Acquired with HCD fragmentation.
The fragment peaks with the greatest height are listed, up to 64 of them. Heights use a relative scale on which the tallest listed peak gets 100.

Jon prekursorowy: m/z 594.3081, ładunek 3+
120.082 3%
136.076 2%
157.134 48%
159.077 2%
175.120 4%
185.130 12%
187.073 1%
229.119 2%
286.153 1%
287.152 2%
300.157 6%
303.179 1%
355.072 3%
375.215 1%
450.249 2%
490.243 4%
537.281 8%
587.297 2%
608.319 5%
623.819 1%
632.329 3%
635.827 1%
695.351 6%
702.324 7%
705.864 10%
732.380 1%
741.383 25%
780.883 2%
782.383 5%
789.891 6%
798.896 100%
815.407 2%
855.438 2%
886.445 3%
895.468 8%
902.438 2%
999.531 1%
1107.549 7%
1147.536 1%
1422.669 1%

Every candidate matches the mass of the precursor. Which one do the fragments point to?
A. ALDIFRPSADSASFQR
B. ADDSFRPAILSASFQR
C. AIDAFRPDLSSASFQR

Best fit: C
Series b and y, matched ions: 12 for A, 9 for B and 19 for C.

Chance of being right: 99%
Identified fragments:
120.082 → imm(F)
157.134 → a2
159.077 → int(SA)
175.120 → y1
185.130 → b2
187.073 → int(DA)
229.119 → int(ID)
286.153 → y2-NH3
300.157 → b3
303.179 → y2
375.215 → int(AFR)
450.249 → y3
490.243 → int(DAFR)
537.281 → y4
587.297 → b11^2+
608.319 → y5
623.819 → y11-NH3^2+
632.329 → y11^2+
695.351 → y6
705.864 → y12^2+
732.380 → y13-H2O^2+
741.383 → y13^2+
782.383 → y7
789.891 → y14-H2O^2+
798.896 → y14^2+
855.438 → y15^2+
886.445 → b8
895.468 → y8
999.531 → b9
1107.549 → y10